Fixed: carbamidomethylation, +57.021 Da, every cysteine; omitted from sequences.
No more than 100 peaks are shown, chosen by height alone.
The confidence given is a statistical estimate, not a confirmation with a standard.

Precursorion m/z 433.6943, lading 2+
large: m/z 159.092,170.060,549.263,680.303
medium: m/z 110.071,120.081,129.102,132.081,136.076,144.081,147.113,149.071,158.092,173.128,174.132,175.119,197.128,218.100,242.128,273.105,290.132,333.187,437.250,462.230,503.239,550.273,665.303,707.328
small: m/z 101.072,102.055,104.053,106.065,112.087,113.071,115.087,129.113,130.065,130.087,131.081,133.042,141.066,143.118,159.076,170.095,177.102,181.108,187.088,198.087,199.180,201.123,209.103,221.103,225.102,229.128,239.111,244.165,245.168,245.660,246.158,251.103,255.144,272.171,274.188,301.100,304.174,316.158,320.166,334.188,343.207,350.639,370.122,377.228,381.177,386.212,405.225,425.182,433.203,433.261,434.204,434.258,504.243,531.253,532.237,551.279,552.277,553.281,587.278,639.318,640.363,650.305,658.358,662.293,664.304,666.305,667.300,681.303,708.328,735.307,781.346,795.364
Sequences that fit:
1. WMSESAR 99%
Modified residues: none
Precursor error: -1.4 ppm
Matched intensity: 36%
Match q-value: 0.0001
Neutral mass: 865.374 Da
Residues the ladder does not order: none
Annotation: [(549.263, "y5"), (680.303, "y6"), (159.092, "imm(W)"), (175.119, "y1"), (333.187, "y3"), (290.132, "a2"), (462.230, "y4"), (158.092, "y1-NH3"), (681.303, "y6+i"), (102.055, "imm(E)"), (316.158, "y3-NH3"), (662.293, "y6-H2O"), (531.253, "y5-H2O"), (425.182, "precursor-NH3²⁺"), (246.158, "y2"), (104.053, "imm(M)"), (112.087, "imm(R-NH3)"), (532.237, "y5-NH3"), (229.128, "y2-NH3"), (129.113, "imm(R)"), (334.188, "y3+i")]

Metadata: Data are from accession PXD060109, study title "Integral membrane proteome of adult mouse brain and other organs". Taxon: Mus musculus. Sample conditions: genotype: wild type; material: kidney; extract: integral membrane fraction (carbonate-extracted); time: adult. enzyme=trypsin.